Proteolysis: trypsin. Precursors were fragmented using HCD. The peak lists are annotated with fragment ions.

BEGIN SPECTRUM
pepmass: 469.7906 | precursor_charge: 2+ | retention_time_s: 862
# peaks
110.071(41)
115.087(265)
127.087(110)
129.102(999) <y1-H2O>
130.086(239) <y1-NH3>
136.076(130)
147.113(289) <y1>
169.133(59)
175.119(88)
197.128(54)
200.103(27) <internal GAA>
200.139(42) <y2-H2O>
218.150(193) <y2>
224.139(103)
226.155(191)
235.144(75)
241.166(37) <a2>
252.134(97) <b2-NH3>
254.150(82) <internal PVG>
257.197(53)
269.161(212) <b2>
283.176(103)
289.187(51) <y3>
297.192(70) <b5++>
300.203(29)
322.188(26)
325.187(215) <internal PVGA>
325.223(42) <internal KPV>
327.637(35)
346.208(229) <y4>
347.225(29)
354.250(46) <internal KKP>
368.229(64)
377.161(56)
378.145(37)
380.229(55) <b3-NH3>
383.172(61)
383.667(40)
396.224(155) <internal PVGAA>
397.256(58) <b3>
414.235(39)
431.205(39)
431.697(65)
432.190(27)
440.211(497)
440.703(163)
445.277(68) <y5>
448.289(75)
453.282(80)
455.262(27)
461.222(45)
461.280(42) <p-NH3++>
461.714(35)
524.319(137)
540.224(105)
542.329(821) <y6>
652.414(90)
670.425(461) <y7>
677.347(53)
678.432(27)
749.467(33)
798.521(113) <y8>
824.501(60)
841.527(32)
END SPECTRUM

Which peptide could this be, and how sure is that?
[Carbamyl]-PKKPVGAAK
Confidence in the match: 99%

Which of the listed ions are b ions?
b2, b3 and b5.

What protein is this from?
Histone H1.2 (H1-2, P16403), residues 128 to 136.

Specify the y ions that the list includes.
y1, y2, y3, y4, y5, y6, y7 and y8.